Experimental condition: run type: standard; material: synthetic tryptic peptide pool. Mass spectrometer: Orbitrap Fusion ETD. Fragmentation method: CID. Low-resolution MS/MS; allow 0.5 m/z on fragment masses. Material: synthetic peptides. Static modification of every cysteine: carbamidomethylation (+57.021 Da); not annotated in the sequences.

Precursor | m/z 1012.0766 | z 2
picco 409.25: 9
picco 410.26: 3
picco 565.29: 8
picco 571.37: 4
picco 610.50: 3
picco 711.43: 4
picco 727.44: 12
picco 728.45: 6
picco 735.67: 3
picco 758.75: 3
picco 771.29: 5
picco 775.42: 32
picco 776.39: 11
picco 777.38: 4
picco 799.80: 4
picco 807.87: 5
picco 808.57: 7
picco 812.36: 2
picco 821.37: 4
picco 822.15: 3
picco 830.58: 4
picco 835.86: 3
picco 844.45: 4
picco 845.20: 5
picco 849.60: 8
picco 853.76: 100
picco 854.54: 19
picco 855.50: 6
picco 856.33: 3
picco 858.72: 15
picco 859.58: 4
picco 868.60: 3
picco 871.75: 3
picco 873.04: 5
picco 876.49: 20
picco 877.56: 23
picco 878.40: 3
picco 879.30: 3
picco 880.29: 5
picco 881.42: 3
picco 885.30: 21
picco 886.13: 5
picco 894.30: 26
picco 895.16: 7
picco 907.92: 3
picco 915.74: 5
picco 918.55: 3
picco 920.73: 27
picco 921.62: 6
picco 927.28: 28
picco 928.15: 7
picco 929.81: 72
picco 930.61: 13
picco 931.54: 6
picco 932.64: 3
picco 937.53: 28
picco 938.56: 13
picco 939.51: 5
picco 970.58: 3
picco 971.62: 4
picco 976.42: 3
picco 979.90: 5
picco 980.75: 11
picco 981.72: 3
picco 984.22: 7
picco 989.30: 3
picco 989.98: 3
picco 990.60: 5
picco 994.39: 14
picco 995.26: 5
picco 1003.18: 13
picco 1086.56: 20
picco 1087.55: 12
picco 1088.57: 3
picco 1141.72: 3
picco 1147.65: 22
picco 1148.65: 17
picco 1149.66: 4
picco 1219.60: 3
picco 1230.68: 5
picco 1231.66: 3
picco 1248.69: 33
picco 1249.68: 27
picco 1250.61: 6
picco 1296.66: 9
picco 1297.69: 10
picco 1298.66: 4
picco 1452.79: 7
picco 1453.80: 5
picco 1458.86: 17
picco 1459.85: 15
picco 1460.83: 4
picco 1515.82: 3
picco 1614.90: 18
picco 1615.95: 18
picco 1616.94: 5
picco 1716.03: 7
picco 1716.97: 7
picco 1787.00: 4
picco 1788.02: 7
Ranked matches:
#1 GLFPGVRPLPITPIGVTAAM(+15.99) [99%]
Chemical formula: C94H155N23O24S | Calculated mass: 2022.1336 Da | Share of listed intensity explained: 63% | Precursor neutral mass: 2022.139 Da | Cleavage: one end was not made by the enzyme
Annotated peaks: [(409.25, "y4"), (565.29, "y6"), (775.42, "y8"), (876.49, "y9"), (1086.56, "y11"), (1296.66, "y13"), (1452.79, "y14"), (853.76, "y17++"), (927.28, "y18++"), (571.37, "b6"), (727.44, "b7"), (937.53, "b9"), (1147.65, "b11"), (1248.69, "b12"), (1458.86, "b14"), (1515.82, "b15"), (1614.90, "b16"), (1716.03, "b17"), (858.72, "b17++"), (1787.00, "b18"), (894.30, "b18++"), (929.81, "b19++"), (1230.68, "b12-H2O"), (1003.18, "parent-H2O++"), (410.26, "y4 13C"), (728.45, "b7 13C"), (776.39, "y8 13C"), (938.56, "b9 13C"), (1087.55, "y11 13C"), (1148.65, "b11 13C"), (1249.68, "b12 13C"), (1453.80, "y14 13C"), (1459.85, "b14 13C"), (1615.95, "b16 13C"), (1716.97, "b17 13C")]